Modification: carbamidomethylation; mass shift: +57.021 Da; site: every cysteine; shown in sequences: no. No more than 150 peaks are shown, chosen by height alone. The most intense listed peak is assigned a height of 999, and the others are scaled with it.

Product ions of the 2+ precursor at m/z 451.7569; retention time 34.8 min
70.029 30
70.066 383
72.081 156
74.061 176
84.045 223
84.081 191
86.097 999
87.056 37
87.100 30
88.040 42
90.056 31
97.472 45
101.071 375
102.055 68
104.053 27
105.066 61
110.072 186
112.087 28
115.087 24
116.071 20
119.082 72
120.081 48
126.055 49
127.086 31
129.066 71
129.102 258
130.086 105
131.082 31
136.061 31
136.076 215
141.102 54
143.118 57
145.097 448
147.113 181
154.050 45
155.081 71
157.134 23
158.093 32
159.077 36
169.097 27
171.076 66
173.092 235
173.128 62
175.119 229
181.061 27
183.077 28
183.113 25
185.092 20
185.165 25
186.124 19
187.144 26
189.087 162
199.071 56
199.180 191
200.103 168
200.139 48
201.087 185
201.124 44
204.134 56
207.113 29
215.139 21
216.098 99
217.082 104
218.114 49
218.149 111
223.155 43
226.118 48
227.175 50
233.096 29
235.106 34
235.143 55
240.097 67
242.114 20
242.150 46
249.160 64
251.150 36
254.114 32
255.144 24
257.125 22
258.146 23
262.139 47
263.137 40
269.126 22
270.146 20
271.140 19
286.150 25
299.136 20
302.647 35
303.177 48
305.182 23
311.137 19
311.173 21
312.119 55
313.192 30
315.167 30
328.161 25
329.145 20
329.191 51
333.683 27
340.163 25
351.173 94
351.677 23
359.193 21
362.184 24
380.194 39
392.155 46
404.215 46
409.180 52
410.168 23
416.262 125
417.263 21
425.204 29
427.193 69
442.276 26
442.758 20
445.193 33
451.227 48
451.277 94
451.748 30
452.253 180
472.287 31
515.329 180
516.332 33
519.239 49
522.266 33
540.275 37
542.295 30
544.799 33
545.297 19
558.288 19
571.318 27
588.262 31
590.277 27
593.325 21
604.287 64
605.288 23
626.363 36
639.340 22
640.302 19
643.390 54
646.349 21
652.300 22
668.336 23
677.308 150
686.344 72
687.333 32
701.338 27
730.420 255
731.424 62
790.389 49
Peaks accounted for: 175.119 y1 +R, 303.177 y2 +Q, 416.262 y3 +L, 515.329 y4 +V, 643.390 y5 +Q, 730.420 y6 +S, 173.092 b2 +TA, 158.093 y1-NH3, 286.150 y2-NH3, 626.363 y5-NH3, 155.081 b2-H2O, 242.114 b3-H2O, 74.061 a1, 145.097 a2, 315.167 internal-SQV, 72.081 immonium V, 84.045 immonium Q-NH3, 86.097 immonium L/I, 101.071 immonium Q, 112.087 immonium R-NH3, 87.100 immonium L/I M+1, 417.263 y3 M+1, 516.332 y4 M+1, 731.424 y6 M+1
Possible sequences: {"TASQVLQR": 0.99}
Error: +1.2 ppm | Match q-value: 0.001 | Source protein: Solute carrier family 25 member 3 (Slc25a3, Q8VEM8) | Protein's organism: Mus musculus | Stretches of unproven order: T1-A2

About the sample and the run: The specimen is from Mus musculus. Experimental condition: genotype: wild type. Peptides were produced with trypsin as the protease. Spectra from Q Exactive Plus, fragmentation method HCD.